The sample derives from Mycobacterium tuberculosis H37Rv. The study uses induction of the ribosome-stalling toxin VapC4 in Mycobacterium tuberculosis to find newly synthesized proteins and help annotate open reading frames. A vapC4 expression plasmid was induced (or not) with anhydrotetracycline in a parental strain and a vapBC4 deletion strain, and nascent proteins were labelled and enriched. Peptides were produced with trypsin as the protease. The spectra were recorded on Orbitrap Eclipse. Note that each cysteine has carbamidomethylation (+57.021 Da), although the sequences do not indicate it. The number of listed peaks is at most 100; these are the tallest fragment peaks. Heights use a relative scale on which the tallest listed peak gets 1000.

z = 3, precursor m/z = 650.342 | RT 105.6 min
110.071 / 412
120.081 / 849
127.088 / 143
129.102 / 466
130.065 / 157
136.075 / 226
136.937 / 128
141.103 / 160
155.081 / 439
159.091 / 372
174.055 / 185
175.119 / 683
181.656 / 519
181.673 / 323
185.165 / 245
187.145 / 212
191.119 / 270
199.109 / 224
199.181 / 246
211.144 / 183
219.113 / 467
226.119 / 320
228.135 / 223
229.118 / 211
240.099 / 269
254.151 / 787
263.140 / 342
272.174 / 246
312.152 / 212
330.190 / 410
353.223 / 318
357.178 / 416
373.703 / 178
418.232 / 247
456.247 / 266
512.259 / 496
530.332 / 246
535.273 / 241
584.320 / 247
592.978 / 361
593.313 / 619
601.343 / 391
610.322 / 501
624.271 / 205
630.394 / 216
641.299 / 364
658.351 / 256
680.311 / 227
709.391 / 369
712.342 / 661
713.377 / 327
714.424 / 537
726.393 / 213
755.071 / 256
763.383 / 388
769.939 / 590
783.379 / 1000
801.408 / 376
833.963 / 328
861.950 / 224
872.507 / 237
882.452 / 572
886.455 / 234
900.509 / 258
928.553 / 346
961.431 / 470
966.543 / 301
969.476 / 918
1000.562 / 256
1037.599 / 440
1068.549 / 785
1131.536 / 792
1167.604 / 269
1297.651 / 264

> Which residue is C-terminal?
It is arginine (R).

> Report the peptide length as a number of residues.
The peptide has 19 residues.

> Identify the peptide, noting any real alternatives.
#1 ATPGVVQEVVSVAAEHAER: near certain, 99%

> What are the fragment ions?
y7+ 783.38, y9+ 969.48, internal PGV 254.15, y10+ 1068.55, y1+ 175.12, y6+ 712.34, y17+++ 13C 593.31, y8+ 882.45, internal PGVVQE 610.32, y4+ 512.26, b2-H2O+ 155.08, internal VQE 357.18, immonium H 110.07, y5+ 641.30, y17+++ 592.98, y11+ 1167.60, internal VVQE 456.25, y11++ 584.32, y5-H2O++ 312.15, y5-NH3+ 624.27